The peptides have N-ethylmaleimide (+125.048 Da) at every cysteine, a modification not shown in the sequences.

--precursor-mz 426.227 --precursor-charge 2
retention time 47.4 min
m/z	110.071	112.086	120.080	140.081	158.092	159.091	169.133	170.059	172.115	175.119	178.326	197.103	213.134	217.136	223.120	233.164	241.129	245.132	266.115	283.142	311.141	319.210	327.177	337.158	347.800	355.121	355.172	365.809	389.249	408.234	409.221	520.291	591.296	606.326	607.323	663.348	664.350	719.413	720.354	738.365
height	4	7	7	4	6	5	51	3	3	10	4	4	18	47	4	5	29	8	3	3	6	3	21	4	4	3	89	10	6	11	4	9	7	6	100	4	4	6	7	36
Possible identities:
1) LMSMTLR - 0.98
Elemental formula: C35H66N10O10S2
Cleavages seen: 5 of 6
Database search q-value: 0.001
Measured neutral mass: 850.439 Da
Residues the ladder does not order: T5-L6
Fragment matches: y1 = 175.119; y3 = 389.249; y4 = 520.291; y5 = 607.323; y6 = 738.365; b2 = 245.132; y1-NH3 = 158.092; y6-H2O = 720.354; a2 = 217.136; imm(R-NH3) = 112.086

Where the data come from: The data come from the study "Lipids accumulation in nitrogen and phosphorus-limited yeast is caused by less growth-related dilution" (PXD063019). Organisms in this study: Yarrowia lipolytica and Rhodotorula toruloides. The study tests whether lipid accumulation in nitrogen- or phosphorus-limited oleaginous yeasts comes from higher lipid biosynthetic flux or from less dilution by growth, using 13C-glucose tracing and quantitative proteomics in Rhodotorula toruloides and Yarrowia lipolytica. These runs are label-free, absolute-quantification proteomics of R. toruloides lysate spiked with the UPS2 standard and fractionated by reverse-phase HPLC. Recorded for this sample: strain: IFO0880; material: cells; method: label-free data-dependent acquisition, Orbitrap Fusion Lumos. Digestion protease: trypsin. The method of fragmentation was HCD.